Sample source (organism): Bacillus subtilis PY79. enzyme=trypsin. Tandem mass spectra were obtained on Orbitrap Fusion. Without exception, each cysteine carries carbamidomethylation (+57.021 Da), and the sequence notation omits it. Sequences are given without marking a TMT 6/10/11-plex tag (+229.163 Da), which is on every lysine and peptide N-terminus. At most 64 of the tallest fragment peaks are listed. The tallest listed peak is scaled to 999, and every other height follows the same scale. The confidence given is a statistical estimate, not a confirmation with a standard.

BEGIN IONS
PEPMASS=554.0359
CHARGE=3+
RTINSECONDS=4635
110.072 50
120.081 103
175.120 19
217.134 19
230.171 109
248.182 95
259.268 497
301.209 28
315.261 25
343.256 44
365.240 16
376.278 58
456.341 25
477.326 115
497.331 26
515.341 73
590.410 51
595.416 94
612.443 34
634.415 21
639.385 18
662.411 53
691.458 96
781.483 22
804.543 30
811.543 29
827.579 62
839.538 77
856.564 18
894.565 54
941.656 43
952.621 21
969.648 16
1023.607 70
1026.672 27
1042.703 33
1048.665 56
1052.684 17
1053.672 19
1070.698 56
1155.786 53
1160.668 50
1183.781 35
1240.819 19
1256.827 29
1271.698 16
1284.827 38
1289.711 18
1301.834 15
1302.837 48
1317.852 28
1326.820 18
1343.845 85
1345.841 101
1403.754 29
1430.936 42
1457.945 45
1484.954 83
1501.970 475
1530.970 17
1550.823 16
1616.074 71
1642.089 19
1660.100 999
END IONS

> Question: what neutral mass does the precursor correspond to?
1659.086 Da, from (m/z − 1.00728) × 3.

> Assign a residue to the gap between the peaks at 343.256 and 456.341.
Gap of 113.085 observed, consistent with residue mass 113.084 for leucine or isoleucine (L/I).

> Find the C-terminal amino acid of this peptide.
K, that is, lysine.

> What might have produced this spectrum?
IIRPFLTITK
Conf.: 99%

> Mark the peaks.
376.278: y1
477.326: y2
590.410: y3
691.458: y4
804.543: y5
1048.665: y7
1317.852: y9
343.256: b1
456.341: b2
612.443: b3
856.564: b5
969.648: b6
1070.698: b7
1183.781: b8
1284.827: b9
595.416: b3-NH3
839.538: b5-NH3
952.621: b6-NH3
1052.684: b7-H2O
1053.672: b7-NH3
315.261: a1
941.656: a6
1042.703: a7
1155.786: a8
1256.827: a9
1660.100: precursor
120.081: F immonium
230.171: cleaved tag

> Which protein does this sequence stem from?
tRNA(Ile)-lysidine synthase (tilS, P37563), residues 161 to 170.